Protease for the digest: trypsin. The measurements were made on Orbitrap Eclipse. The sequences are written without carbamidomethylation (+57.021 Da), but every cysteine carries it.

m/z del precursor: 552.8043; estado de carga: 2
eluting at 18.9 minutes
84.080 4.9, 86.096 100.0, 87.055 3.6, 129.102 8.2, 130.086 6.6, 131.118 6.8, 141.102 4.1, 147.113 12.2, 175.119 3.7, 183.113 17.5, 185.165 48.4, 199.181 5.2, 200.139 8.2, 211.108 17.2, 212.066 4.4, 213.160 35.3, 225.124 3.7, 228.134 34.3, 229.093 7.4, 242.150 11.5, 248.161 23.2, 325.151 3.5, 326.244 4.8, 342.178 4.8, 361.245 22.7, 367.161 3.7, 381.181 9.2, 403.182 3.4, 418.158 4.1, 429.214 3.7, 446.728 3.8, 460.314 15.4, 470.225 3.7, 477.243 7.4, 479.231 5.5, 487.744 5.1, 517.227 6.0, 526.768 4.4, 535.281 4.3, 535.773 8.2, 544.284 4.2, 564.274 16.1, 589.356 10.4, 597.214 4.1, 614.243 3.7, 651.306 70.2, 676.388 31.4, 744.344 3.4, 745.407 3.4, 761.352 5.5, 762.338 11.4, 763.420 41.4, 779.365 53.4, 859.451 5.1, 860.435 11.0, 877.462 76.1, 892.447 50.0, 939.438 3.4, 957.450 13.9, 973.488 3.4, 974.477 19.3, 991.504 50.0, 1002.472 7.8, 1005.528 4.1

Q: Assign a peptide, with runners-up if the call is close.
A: VLLQSSSTNR (99%)

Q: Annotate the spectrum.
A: 175.12 [y1] | 477.24 [y4] | 564.27 [y5] | 651.31 [y6] | 779.37 [y7] | 892.45 [y8] | 446.73 [y8^2] | 1005.53 [y9] | 213.16 [b2] | 326.24 [b3] | 761.35 [y7-H2O] | 762.34 [y7-NH3] | 381.18 [y7-H2O^2] | 185.17 [a2] | 242.15 [internal LQ] | 86.10 [imm(L/I)] | 87.06 [imm(N)]